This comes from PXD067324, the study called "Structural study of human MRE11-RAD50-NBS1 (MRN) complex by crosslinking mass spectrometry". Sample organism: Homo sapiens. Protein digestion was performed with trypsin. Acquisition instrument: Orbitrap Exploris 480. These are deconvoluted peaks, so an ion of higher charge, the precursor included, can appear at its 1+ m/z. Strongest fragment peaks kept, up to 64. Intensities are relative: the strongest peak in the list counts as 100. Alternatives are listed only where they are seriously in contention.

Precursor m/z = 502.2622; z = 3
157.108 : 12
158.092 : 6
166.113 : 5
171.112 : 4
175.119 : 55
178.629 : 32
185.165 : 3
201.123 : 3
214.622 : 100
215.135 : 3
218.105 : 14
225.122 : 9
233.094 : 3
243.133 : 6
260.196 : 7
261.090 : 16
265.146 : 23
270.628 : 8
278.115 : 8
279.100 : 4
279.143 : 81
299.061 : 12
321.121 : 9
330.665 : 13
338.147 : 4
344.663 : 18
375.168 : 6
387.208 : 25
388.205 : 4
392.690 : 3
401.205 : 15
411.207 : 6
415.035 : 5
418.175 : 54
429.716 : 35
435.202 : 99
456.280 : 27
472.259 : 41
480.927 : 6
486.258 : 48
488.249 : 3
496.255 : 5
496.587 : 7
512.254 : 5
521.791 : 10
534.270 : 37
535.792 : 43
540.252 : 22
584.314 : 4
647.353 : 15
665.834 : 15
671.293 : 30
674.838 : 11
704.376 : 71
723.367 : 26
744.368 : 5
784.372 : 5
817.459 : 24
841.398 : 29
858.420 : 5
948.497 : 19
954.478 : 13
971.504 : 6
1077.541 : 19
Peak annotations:
175.119 y1
338.147 y2
435.202 y3
218.105 y3++
534.270 y4
647.353 y5
704.376 y6
817.459 y7
948.497 y8
1077.541 y9
674.838 y11++
157.108 b2++
214.622 b3++
279.143 b4++
344.663 b5++
401.205 b6++
858.420 b7
429.716 b7++
971.504 b8
486.258 b8++
535.792 b9++
584.314 b10++
665.834 b11++
158.092 y1-NH3
321.121 y2-NH3
418.175 y3-NH3
411.207 b3-NH3
540.252 b4-NH3
270.628 b4-NH3++
671.293 b5-NH3
784.372 b6-NH3
392.690 b6-NH3++
841.398 b7-NH3
954.478 b8-NH3
496.255 precursor-H2O+++
496.587 precursor-NH3+++
171.112 int. LG
233.094 int. EM-CO
261.090 int. EM
Top hit: RRDEMLGLVPM[Dioxidation]R - good, 90%
Matched intensity: 77%; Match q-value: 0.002; Source protein: DNA repair protein RAD50 (RAD50, Q92878); Protein positions: 725-736; Protein's organism: Homo sapiens; Observed mass: 1503.765 Da; Residues the ladder does not order: none